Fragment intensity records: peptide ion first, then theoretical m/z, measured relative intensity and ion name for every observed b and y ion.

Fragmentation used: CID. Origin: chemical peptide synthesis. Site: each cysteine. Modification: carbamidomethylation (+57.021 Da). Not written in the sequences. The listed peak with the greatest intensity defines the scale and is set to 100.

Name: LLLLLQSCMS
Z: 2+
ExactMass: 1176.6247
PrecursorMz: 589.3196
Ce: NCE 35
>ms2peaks
[227.175, 5] "b2"
[340.259, 5] "b3"
[397.121, 5] "y3"
[484.153, 100] "y4"
[566.428, 8] "b5"
[612.212, 1] "y5"
[694.486, 1] "b6"
[725.296, 1] "y6"
[781.518, 1] "b7"
[941.549, 2] "b8"
[1072.589, 3] "b9"
$$$$

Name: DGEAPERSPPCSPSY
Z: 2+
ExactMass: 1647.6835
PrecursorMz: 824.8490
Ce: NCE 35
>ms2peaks
[269.113, 2] "y2"
[302.098, 3] "b3"
[366.166, 28] "y3"
[373.135, 7] "b4"
[378.170, 1] "b7 2+"
[453.198, 13] "y4"
[470.188, 1] "b5"
[470.212, 1] "b9 2+"
[518.738, 1] "b10 2+"
[525.737, 1] "y9 2+"
[590.259, 1] "y10 2+"
[598.754, 1] "b11 2+"
[599.231, 3] "b6"
[613.229, 1] "y5"
[638.785, 100] "y11 2+"
[642.270, 7] "b12 2+"
[674.304, 43] "y12 2+"
[690.796, 5] "b13 2+"
[710.281, 14] "y6"
[734.312, 18] "b14 2+"
[738.825, 2] "y13 2+"
[755.332, 28] "b7"
[767.336, 18] "y14 2+"
[807.334, 72] "y7"
[842.364, 61] "b8"
[894.366, 27] "y8"
[939.417, 11] "b9"
[1036.469, 2] "b10"
[1050.467, 10] "y9"
[1179.510, 3] "y10"
[1196.500, 25] "b11"
[1276.563, 38] "y11"
[1283.532, 61] "b12"
[1347.600, 3] "y12"
[1380.585, 1] "b13"
[1467.617, 1] "b14"
$$$$

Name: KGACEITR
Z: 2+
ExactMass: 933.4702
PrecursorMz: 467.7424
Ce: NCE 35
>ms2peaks
[175.119, 27] "y1"
[186.124, 4] "b2"
[209.099, 4] "b4 2+"
[257.161, 6] "b3"
[273.621, 3] "b5 2+"
[276.167, 36] "y2"
[330.163, 15] "b6 2+"
[375.184, 52] "y6 2+"
[380.687, 24] "b7 2+"
[389.251, 9] "y3"
[403.695, 30] "y7 2+"
[417.191, 8] "b4"
[518.293, 28] "y4"
[546.234, 11] "b5"
[659.318, 100] "b6"
[678.324, 8] "y5"
[749.361, 4] "y6"
[760.366, 11] "b7"
[806.383, 50] "y7"
$$$$

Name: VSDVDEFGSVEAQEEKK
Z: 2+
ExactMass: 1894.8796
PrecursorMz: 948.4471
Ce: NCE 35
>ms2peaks
[275.208, 3] "y2"
[302.135, 4] "b3"
[401.203, 3] "b4"
[404.250, 7] "y3"
[516.230, 10] "b5"
[524.269, 1] "y9 2+"
[533.293, 12] "y4"
[626.314, 4] "y11 2+"
[645.273, 9] "b6"
[661.352, 9] "y5"
[690.836, 15] "y12 2+"
[732.389, 45] "y6"
[748.349, 14] "y13 2+"
[792.341, 9] "b7"
[797.883, 48] "y14 2+"
[849.362, 4] "b8"
[855.397, 31] "y15 2+"
[861.431, 51] "y7"
[875.394, 2] "b16 2+"
[898.913, 19] "y16 2+"
[936.395, 4] "b9"
[960.500, 18] "y8"
[1035.463, 3] "b10"
[1047.532, 29] "y9"
[1104.553, 100] "y10"
[1164.505, 5] "b11"
[1235.543, 4] "b12"
[1251.622, 68] "y11"
[1363.601, 9] "b13"
[1380.664, 34] "y12"
[1492.644, 3] "b14"
[1495.691, 26] "y13"
[1594.760, 1] "y14"
[1621.686, 7] "b15"
[1709.786, 1] "y15"
[1749.781, 3] "b16"
[1796.818, 1] "y16"
$$$$

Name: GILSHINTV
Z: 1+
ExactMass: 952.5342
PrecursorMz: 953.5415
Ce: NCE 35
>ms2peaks
[284.197, 1] "b3"
[333.177, 1] "y3"
[371.229, 1] "b4"
[446.261, 1] "y4"
[508.288, 7] "b5"
[583.320, 3] "y5"
[621.372, 24] "b6"
[670.352, 5] "y6"
[735.415, 11] "b7"
[783.436, 13] "y7"
[836.462, 100] "b8"
[896.520, 1] "y8"
$$$$

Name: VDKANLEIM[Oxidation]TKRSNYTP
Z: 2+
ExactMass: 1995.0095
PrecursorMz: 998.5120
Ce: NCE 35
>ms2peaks
[442.248, 3] "b8 2+"
[494.225, 2] "y4"
[515.766, 1] "b9 2+"
[528.278, 1] "b5"
[557.271, 2] "y9 2+"
[641.362, 5] "b6"
[708.387, 3] "b12 2+"
[737.358, 13] "y6"
[770.404, 6] "b7"
[791.898, 2] "y13 2+"
[808.925, 8] "b14 2+"
[827.417, 4] "y14 2+"
[865.453, 3] "y7"
[883.488, 12] "b8"
[890.457, 7] "b15 2+"
[891.464, 20] "y15 2+"
[940.980, 33] "b16 2+"
[966.500, 100] "y8"
[1113.536, 1] "y9"
[1131.571, 2] "b10"
[1226.620, 7] "y10"
[1259.666, 6] "b11"
[1653.827, 2] "y14"
$$$$

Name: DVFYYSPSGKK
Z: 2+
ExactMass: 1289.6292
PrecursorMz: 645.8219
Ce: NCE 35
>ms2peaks
[215.103, 7] "b2"
[275.208, 1] "y2"
[302.177, 1] "y6 2+"
[332.229, 1] "y3"
[362.171, 21] "b3"
[383.708, 1] "y7 2+"
[419.261, 1] "y4"
[465.240, 6] "y8 2+"
[516.314, 14] "y5"
[525.234, 9] "b4"
[538.774, 100] "y9 2+"
[588.308, 15] "y10 2+"
[603.346, 34] "y6"
[688.298, 5] "b5"
[766.409, 65] "y7"
[775.330, 3] "b6"
[872.383, 1] "b7"
[929.473, 49] "y8"
[959.415, 1] "b8"
[1016.436, 1] "b9"
[1076.541, 23] "y9"
[1144.531, 2] "b10"
[1175.609, 1] "y10"
$$$$

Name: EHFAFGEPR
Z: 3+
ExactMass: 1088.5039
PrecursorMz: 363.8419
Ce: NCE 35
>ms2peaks
[134.058, 1] "b2 2+"
[136.589, 2] "y2 2+"
[175.119, 2] "y1"
[201.111, 1] "y3 2+"
[207.592, 1] "b3 2+"
[229.622, 9] "y4 2+"
[243.111, 1] "b4 2+"
[267.109, 100] "b2"
[272.172, 28] "y2"
[303.156, 28] "y5 2+"
[316.645, 7] "b5 2+"
[345.156, 14] "b6 2+"
[401.214, 20] "y3"
[409.677, 15] "b7 2+"
[412.208, 1] "y7 2+"
[414.177, 2] "b3"
[458.203, 26] "b8 2+"
[458.236, 26] "y4"
[480.738, 1] "y8 2+"
[485.214, 8] "b4"
[605.304, 1] "y5"
[632.283, 6] "b5"
[676.341, 1] "y6"
[689.304, 1] "b6"
[818.347, 1] "b7"
$$$$

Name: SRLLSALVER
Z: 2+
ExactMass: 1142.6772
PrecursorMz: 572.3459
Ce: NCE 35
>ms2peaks
[175.119, 23] "y1"
[244.140, 17] "b2"
[279.174, 1] "b5 2+"
[294.179, 1] "y5 2+"
[304.162, 6] "y2"
[357.224, 8] "b3"
[371.235, 2] "b7 2+"
[394.237, 1] "y7 2+"
[403.230, 9] "y3"
[420.769, 1] "b8 2+"
[450.779, 1] "y8 2+"
[470.309, 8] "b4"
[485.290, 1] "b9 2+"
[516.314, 19] "y4"
[528.830, 8] "y9 2+"
[557.341, 49] "b5"
[587.351, 21] "y5"
[628.378, 15] "b6"
[674.383, 70] "y6"
[741.462, 48] "b7"
[787.467, 53] "y7"
[840.530, 50] "b8"
[900.551, 90] "y8"
[969.573, 100] "b9"
[1056.652, 1] "y9"
$$$$

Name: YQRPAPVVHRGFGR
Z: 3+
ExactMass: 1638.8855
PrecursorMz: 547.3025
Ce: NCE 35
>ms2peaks
[175.119, 3] "y1"
[190.108, 1] "y3 2+"
[232.140, 2] "y2"
[273.145, 1] "b4 2+"
[292.129, 7] "b2"
[296.669, 3] "y5 2+"
[308.664, 1] "b5 2+"
[357.190, 11] "b6 2+"
[365.199, 4] "y6 2+"
[379.209, 1] "y3"
[406.724, 5] "b7 2+"
[414.733, 5] "y7 2+"
[436.230, 19] "y4"
[448.230, 15] "b3"
[456.259, 2] "b8 2+"
[464.267, 2] "y8 2+"
[524.788, 6] "b9 2+"
[545.283, 1] "b4"
[548.312, 1] "y10 2+"
[592.331, 1] "y5"
[596.839, 100] "y11 2+"
[602.839, 7] "b10 2+"
[616.320, 8] "b5"
[631.349, 1] "b11 2+"
[674.889, 3] "y12 2+"
[713.373, 7] "b6"
[729.390, 2] "y6"
[733.394, 15] "b13 2+"
[812.441, 19] "b7"
[828.459, 1] "y7"
[911.510, 10] "b8"
[927.527, 1] "y8"
[1024.580, 1] "y9"
[1048.569, 1] "b9"
[1095.617, 1] "y10"
$$$$

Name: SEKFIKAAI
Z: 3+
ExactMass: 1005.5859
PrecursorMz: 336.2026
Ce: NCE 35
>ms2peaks
[132.102, 13] "y1"
[173.092, 1] "b3 2+"
[203.139, 1] "y2"
[217.082, 12] "b2"
[246.626, 4] "b4 2+"
[258.181, 15] "y5 2+"
[274.176, 2] "y3"
[303.168, 5] "b5 2+"
[331.715, 1] "y6 2+"
[345.177, 3] "b3"
[367.216, 3] "b6 2+"
[395.763, 29] "y7 2+"
[402.271, 38] "y4"
[438.253, 100] "b8 2+"
[460.284, 9] "y8 2+"
[492.245, 6] "b4"
[515.355, 5] "y5"
[605.329, 14] "b5"
[662.424, 1] "y6"
[733.424, 1] "b6"
$$$$

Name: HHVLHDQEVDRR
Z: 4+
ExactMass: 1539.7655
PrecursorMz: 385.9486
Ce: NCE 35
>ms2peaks
[111.078, 1] "y2 3+"
[138.066, 3] "b2 2+"
[149.421, 1] "y3 3+"
[166.114, 60] "y2 2+"
[175.119, 11] "y1"
[187.600, 1] "b3 2+"
[223.627, 2] "y3 2+"
[225.458, 1] "y5 3+"
[244.142, 4] "b4 2+"
[247.126, 2] "b6 3+"
[273.161, 34] "y4 2+"
[275.125, 26] "b2"
[312.672, 25] "b5 2+"
[331.220, 17] "y2"
[337.683, 4] "y5 2+"
[352.172, 61] "y8 3+"
[365.849, 3] "b9 3+"
[370.185, 17] "b6 2+"
[374.194, 26] "b3"
[389.867, 1] "y9 3+"
[401.712, 33] "y6 2+"
[404.191, 2] "b10 3+"
[422.890, 19] "y10 3+"
[434.215, 14] "b7 2+"
[446.247, 2] "y3"
[456.225, 9] "b11 3+"
[459.225, 100] "y7 2+"
[468.576, 71] "y11 3+"
[487.278, 29] "b4"
[498.736, 26] "b8 2+"
[527.755, 52] "y8 2+"
[545.315, 1] "y4"
[548.270, 2] "b9 2+"
[584.297, 31] "y9 2+"
[605.784, 37] "b10 2+"
[624.336, 3] "b5"
[633.831, 7] "y10 2+"
[674.358, 1] "y5"
[739.363, 1] "b6"
[802.417, 1] "y6"
[867.422, 1] "b7"
[996.465, 1] "b8"
$$$$